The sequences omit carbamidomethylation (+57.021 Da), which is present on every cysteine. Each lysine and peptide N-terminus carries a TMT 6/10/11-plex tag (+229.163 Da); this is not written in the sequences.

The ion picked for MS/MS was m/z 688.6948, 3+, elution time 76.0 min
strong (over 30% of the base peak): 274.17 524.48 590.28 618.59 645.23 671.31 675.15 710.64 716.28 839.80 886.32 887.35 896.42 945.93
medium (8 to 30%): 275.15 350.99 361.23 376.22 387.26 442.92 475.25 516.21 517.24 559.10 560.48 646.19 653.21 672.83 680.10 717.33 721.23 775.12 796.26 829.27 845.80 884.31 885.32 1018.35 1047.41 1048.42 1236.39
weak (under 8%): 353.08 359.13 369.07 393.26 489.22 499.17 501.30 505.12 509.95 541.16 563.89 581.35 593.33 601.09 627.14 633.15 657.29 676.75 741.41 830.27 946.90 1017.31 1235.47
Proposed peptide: YSLQYYMGLAEELVR
Probability correct: 99%
Next best: none found
Elemental formula: C92[13C]4H147N20[15N]O27S
Theoretical neutral mass: 2063.0601 Da
Precursor mass error: +1.2 ppm
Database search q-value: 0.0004
Taxon: Homo sapiens
Measured neutral mass: 2063.063 Da
Fragment annotation: 274.17 y2; 387.26 y3; 516.21 y4; 645.23 y5; 716.28 y6; 829.27 y7; 886.32 y8; 1017.31 y9; 672.83 y11++; 393.26 b1; 593.33 b3; 721.23 b4; 361.23 b4++; 884.31 b5; 1047.41 b6; 590.28 b7++; 1235.47 b8; 618.59 b8++; 675.15 b9++; 710.64 b10++; 775.12 b11++; 839.80 b12++; 896.42 b13++; 945.93 b14++; 369.07 y3-H2O; 499.17 y4-NH3; 646.19 y5 13C; 717.33 y6 13C

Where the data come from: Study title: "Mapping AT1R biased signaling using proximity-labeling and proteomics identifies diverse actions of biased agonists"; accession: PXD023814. Sample source (organism): Homo sapiens. The sample: material: cells (streptavidin-enriched proximity-labeled proteins); genotype: doxycycline-inducible AT1R-APEX overexpression; extract: biotin-streptavidin enrichment; method: TMT multiplexed labeling, Orbitrap. Protease: trypsin. For these spectra the fragmentation method was CID. Expect fragment mass errors of up to 0.5 m/z.